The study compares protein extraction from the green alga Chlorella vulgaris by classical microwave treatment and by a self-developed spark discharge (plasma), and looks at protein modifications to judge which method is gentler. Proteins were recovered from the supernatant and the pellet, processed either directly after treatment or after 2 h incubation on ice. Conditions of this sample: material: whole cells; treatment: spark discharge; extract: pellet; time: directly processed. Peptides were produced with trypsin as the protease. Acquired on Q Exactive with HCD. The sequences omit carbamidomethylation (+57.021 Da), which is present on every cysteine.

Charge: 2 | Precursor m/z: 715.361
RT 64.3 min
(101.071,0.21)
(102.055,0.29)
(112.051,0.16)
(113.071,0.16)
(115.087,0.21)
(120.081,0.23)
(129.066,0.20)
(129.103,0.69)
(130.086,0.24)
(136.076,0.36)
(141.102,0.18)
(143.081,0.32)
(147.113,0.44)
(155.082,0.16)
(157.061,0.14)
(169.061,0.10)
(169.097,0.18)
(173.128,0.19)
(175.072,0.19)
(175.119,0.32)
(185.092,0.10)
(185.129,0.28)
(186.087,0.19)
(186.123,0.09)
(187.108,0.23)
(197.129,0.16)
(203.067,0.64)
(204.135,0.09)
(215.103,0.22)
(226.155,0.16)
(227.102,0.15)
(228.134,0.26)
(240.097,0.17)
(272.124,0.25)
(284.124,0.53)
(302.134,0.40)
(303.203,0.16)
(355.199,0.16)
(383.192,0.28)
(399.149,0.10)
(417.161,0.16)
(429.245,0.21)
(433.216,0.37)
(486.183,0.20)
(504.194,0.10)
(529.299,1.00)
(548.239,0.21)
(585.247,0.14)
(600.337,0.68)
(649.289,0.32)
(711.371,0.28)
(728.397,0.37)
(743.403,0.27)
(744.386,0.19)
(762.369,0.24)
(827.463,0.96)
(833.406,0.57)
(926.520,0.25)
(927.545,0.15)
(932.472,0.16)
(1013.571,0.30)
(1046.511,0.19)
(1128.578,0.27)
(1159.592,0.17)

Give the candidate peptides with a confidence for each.
1) SDVDSVVQAPEGVK - confident

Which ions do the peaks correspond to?
101.07: Q immonium; 102.06: E immonium; 129.10: y1-H2O; 130.09: y1-NH3; 141.10: internal AP-CO; 147.11: y1; 169.10: internal AP; 175.07: a2; 187.11: internal SV; 203.07: b2; 215.10: internal DV; 227.10: internal PE; 228.13: internal VQ; 284.12: b3-H2O; 302.13: b3; 303.20: y3; 383.19: internal PEGV; 399.15: b4-H2O; 417.16: b4; 486.18: b5-H2O; 504.19: b5; 529.30: y5; 585.25: b6-H2O; 600.34: y6; 711.37: y7-NH3; 728.40: y7; 827.46: y8; 1013.57: y10